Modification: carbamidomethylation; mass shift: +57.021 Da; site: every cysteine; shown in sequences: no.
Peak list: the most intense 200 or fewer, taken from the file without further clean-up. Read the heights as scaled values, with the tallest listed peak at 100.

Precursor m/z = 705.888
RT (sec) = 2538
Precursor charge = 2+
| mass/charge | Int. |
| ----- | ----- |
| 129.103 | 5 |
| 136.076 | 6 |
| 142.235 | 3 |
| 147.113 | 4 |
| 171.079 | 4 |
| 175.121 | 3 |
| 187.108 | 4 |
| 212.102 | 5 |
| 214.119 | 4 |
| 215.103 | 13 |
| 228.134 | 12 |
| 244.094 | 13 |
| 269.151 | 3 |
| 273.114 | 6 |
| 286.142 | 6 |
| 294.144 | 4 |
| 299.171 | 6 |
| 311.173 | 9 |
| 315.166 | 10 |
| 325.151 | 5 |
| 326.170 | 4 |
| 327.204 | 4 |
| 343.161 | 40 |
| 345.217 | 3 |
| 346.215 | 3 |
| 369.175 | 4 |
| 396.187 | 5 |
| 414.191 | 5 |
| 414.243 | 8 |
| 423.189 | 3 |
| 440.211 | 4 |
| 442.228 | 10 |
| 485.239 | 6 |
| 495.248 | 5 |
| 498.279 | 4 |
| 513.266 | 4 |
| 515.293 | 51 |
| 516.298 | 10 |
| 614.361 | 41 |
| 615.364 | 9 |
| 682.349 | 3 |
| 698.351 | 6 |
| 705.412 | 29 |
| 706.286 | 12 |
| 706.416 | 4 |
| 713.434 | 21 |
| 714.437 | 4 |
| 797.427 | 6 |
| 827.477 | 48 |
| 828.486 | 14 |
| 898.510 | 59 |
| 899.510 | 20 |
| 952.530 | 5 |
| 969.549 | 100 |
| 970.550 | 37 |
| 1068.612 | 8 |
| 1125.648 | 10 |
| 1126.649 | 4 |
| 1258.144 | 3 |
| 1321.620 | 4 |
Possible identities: {"VDAGVAANVVPATAR": "99%"}
Modified residues: none
Chemical formula: C60H103N19O20
Monoisotopic mass: 1409.7627 Da
Share of listed intensity explained: 80%
Backbone bonds with an ion: 10 of 14
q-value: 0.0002
Organism: Aspergillus oryzae
Precursor neutral mass: 1409.761 Da
Annotation:
- 969.549: y10
- 898.510: y9
- 515.293: y5
- 827.477: y8
- 614.361: y6
- 343.161: b4
- 970.550: y10 isotope
- 713.434: y7
- 899.510: y9 isotope
- 828.486: y8 isotope
- 215.103: b2
- 244.094: int(DAG)
- 228.134: int(AGV)
- 442.228: b5
- 315.166: a4
- 516.298: y5 isotope
- 1125.648: y12
- 615.364: y6 isotope
- 414.243: y8^2
- 1068.612: y11
- 797.427: b9
- 698.351: b8
- 286.142: b3
- 299.171: int(AGVA)
- 952.530: y10-NH3
- 325.151: b4-H2O
- 495.248: b6-H2O
- 714.437: y7 isotope
- 513.266: b6
- 1126.649: y12 isotope
- 214.119: int(NV)
- 187.108: a2
- 175.121: y1

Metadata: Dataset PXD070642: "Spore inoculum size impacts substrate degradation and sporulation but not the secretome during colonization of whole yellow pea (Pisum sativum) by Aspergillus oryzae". Organisms in this study: Lathyrus oleraceus and Aspergillus oryzae RIB40. Sample conditions: material: aqueous extract of colonized pea; time: 7 days; medium: whole yellow pea (solid-state fermentation). Digestion protease: trypsin. What were the spectra measured on? Orbitrap Exploris 480.